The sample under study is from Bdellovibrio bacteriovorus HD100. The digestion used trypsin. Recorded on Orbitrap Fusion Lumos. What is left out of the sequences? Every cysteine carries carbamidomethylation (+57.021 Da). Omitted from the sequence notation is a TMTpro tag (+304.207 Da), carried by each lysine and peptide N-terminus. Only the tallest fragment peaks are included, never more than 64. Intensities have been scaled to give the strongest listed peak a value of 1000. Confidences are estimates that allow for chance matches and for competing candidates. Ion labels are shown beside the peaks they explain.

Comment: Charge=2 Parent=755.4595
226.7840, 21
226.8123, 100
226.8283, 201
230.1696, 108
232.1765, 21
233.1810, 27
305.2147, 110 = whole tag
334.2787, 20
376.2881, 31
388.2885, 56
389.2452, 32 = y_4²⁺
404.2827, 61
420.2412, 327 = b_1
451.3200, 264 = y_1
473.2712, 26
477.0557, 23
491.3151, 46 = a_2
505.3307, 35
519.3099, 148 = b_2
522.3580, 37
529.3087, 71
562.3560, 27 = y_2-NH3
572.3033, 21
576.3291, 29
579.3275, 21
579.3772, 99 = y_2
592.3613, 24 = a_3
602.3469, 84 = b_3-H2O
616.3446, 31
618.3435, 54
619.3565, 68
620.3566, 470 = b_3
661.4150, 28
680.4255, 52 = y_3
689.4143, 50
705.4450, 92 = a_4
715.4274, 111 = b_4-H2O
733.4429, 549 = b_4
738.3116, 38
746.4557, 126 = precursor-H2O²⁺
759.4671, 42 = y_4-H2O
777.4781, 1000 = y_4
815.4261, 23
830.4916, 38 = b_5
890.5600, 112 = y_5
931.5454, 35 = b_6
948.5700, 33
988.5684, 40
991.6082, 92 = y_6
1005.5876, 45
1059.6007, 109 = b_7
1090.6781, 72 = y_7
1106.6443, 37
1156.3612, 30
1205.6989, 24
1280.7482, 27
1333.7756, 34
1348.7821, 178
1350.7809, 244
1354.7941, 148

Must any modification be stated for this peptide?
No.

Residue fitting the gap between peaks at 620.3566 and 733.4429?
The spacing of 113.0863 matches leucine or isoleucine (L/I), whose residue mass is 113.0841.

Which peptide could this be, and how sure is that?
{"DVTLPTQK": "99%"}

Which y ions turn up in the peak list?
y1, y2, y3, y4, y5, y6 and y7.